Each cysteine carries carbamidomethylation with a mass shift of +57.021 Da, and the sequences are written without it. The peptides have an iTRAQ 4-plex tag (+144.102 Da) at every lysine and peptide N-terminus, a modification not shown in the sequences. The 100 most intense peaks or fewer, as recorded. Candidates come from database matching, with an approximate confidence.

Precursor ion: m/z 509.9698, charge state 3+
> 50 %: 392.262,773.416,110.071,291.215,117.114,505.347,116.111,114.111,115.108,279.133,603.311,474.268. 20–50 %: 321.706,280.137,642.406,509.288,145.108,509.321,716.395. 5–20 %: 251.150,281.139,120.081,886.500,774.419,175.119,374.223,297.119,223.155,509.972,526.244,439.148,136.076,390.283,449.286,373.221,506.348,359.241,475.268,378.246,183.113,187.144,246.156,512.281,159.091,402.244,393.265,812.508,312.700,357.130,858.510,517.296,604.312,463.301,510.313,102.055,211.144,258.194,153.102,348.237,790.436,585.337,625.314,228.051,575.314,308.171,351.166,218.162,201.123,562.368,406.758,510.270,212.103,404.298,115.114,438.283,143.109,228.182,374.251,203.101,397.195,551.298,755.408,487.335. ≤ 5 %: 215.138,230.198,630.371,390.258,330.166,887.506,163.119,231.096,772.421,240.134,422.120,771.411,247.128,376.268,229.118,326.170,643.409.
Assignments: 392.262 y2; 773.416 b6; 110.071 immonium H; 291.215 y1; 117.114 reporter; 505.347 y3; 116.111 reporter; 114.111 reporter; 115.108 reporter; 603.311 b4; 474.268 b3; 321.706 y4²⁺; 642.406 y4; 145.108 intact tag; 716.395 b5; 251.150 internal IH; 886.500 b7; 774.419 b6 iso1; 223.155 internal IH-CO; 509.972 precursor³⁺; 506.348 y3 iso1; 359.241 b2; 475.268 b3 iso1; 378.246 y5²⁺; 187.144 internal LT-CO; 246.156 b1; 512.281 b8²⁺; 393.265 y2 iso1; 812.508 y6; 312.700 y4-H2O²⁺; 858.510 a7; 604.312 b4 iso1; 463.301 y7²⁺; 102.055 immonium E; 585.337 y9²⁺; 575.314 a4; 308.171 internal GIH; 218.162 a1; 201.123 internal LD-CO; 406.758 y6²⁺; 115.114 reporter; 374.251 y2-H2O; 755.408 b6-H2O; 487.335 y3-H2O; 215.138 internal LT; 887.506 b7 iso1; 229.118 internal LD; 643.409 y4 iso1
Sequence: TLDELGIHLTK (0.99)
Mods: only the fixed ones; Share of listed intensity explained: 70%; Backbone bonds with an ion: 10 of 10; Protein match: 116 kDa U5 small nuclear ribonucleoprotein component (Eftud2, O08810); Protein positions: 394-404; Residues whose order the peaks leave open: none

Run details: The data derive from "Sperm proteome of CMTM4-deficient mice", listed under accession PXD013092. The biological material was derived from Mus musculus. Experimental condition: material: sperm; itraq mix: Cmtm4 knockout and wild type. Proteolytic enzyme: trypsin. Acquisition instrument: Q Exactive.